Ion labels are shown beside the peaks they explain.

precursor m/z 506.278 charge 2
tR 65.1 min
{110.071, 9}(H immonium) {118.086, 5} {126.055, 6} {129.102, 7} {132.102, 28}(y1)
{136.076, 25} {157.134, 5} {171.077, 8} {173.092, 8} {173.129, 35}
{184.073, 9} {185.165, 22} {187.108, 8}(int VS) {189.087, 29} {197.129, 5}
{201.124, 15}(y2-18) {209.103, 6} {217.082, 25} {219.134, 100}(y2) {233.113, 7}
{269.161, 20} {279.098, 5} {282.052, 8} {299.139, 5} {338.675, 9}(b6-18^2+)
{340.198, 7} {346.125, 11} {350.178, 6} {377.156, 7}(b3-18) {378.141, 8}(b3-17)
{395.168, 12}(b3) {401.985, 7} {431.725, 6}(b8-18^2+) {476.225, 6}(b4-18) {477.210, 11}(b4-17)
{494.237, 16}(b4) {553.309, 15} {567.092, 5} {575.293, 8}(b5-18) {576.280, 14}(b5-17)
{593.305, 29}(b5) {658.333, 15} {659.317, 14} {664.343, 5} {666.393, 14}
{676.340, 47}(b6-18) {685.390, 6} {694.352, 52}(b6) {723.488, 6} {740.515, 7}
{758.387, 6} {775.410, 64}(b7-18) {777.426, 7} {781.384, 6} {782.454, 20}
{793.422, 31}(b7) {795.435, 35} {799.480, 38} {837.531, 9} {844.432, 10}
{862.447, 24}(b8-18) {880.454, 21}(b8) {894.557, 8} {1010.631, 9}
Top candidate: QEHVVTVSL - 99%
Chemical formula: C44H74N12O15
Monoisotopic mass: 1010.5397 Da
Precursor neutral mass: 1010.541 Da
Residues the ladder does not order: Q1-H3
Further peaks fit a co-eluting peptide: SEEINVAHL/2 at m/z 506.26, with b2 217.082, y2 269.161, y3 340.198, b3 346.125, y5 553.309, y6 666.393, y7 795.435

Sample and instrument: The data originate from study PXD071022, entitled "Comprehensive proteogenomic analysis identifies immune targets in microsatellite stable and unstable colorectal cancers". The biological source of the sample is Homo sapiens. Conditions of this sample: material: primary tumor tissue (colon); clinical group: colorectal adenocarcinoma; extract: HLA class I peptides (W6/32 immunoprecipitation). Measurement was carried out with no protease digestion. The mass spectrometer used for acquisition was Orbitrap Ascend.